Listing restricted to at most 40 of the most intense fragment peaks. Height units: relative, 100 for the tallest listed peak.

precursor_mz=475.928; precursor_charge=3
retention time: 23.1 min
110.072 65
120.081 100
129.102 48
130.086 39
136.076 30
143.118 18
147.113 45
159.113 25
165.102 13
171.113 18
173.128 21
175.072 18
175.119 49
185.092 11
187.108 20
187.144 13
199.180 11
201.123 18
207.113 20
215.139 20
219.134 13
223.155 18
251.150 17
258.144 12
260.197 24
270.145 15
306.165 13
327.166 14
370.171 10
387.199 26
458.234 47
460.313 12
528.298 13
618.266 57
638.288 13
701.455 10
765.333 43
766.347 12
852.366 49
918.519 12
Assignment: LEQHGGSGSLSIIK - 0.99
PTMs: none; Share of listed intensity explained: 30%; Bond coverage: 7 of 13; From protein: PACRG-like protein (PACRGL, Q8N7B6); Species: Homo sapiens; Measured neutral mass: 1424.762 Da; Order not fixed by the main ion series: L1-Q3, G5-G8, S9-L10
What each peak is:
110.072 65 (imm H)
120.081 100 (?)
129.102 48 (y1-18)
130.086 39 (y1-17)
136.076 30 (?)
143.118 18 (?)
147.113 45 (y1)
159.113 25 (?)
165.102 13 (?)
171.113 18 (?)
173.128 21 (?)
175.072 18 (?)
175.119 49 (?)
185.092 11 (?)
187.108 20 (?)
187.144 13 (y3(2+))
199.180 11 (?)
201.123 18 (?)
207.113 20 (?)
215.139 20 (a2)
219.134 13 (?)
223.155 18 (?)
251.150 17 (?)
258.144 12 (GSL internal)
260.197 24 (y2)
270.145 15 (?)
306.165 13 (?)
327.166 14 (?)
370.171 10 (?)
387.199 26 (?)
458.234 47 (?)
460.313 12 (y4)
528.298 13 (y11(2+))
618.266 57 (?)
638.288 13 (?)
701.455 10 (?)
765.333 43 (?)
766.347 12 (b8)
852.366 49 (?)
918.519 12 (y10)

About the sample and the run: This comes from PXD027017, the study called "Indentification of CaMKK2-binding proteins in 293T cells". The sample was taken from Homo sapiens. Sample details: strain: HEK293T; material: cells; genotype: overexpression of Flag-CaMKK2; treatment: pull-down with bait Flag-CaMKK2; extract: anti-Flag immunoprecipitate. The proteins had been digested by trypsin. Peptides were fragmented with HCD and the spectra were recorded on Q Exactive.